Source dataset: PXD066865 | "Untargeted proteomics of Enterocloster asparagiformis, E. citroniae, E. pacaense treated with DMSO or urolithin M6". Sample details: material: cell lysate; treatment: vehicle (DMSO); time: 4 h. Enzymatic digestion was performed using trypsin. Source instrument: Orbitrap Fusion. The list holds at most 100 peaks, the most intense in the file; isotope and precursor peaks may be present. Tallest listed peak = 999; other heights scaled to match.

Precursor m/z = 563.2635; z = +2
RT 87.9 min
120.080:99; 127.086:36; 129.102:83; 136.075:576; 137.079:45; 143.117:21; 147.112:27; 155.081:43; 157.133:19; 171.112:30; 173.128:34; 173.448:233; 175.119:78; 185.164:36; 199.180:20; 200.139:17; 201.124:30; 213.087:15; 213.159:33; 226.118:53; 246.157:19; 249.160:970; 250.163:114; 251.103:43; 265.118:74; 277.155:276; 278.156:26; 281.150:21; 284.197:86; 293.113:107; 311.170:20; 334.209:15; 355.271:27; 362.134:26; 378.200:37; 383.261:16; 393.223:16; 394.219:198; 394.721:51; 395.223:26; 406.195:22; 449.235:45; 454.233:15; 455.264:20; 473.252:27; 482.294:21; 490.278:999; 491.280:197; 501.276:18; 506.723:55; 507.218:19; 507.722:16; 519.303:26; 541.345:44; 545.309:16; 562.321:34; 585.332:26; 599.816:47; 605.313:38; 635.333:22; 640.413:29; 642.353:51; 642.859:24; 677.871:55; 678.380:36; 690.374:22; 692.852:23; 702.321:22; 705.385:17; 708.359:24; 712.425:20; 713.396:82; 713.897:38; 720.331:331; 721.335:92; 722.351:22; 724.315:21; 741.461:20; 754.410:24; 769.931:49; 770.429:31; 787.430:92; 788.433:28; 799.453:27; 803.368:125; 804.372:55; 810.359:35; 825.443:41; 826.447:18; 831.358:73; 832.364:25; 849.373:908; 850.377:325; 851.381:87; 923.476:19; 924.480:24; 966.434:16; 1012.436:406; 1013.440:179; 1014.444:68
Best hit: IYES[Formyl]DPFAR
How sure: 90%
Elemental formula: C51H72N12O17 | Precursor mass error: -1.2 ppm | Bonds covered: 7 of 8 | Neutral mass: 1124.512 Da | Order not shown by the fragments: S4-D5
Marked peaks:
* 120.080 = Imm-F
* 136.075 = Imm-Y
* 137.079 = Imm-Y isotope
* 175.119 = y(1)+
* 213.087 = internal-DP
* 246.157 = y(2)+
* 249.160 = a(2)+
* 250.163 = a(2)+ isotope
* 265.118 = internal-YE-CO
* 277.155 = b(2)+
* 278.156 = b(2)+ isotope
* 293.113 = internal-YE
* 378.200 = a(3)+
* 393.223 = y(3)+
* 406.195 = b(3)+
* 473.252 = y(4)-NH3+
* 490.278 = y(4)+
* 491.280 = y(4)+ isotope
* 506.723 = y(8)++
* 702.321 = y(6)-H2O+
* 720.331 = y(6)+
* 721.335 = y(6)+ isotope
* 831.358 = y(7)-H2O+
* 832.364 = y(7)-H2O+ isotope
* 849.373 = y(7)+
* 850.377 = y(7)+ isotope
* 851.381 = y(7)+ 2nd isotope
* 1012.436 = y(8)+
* 1013.440 = y(8)+ isotope
* 1014.444 = y(8)+ 2nd isotope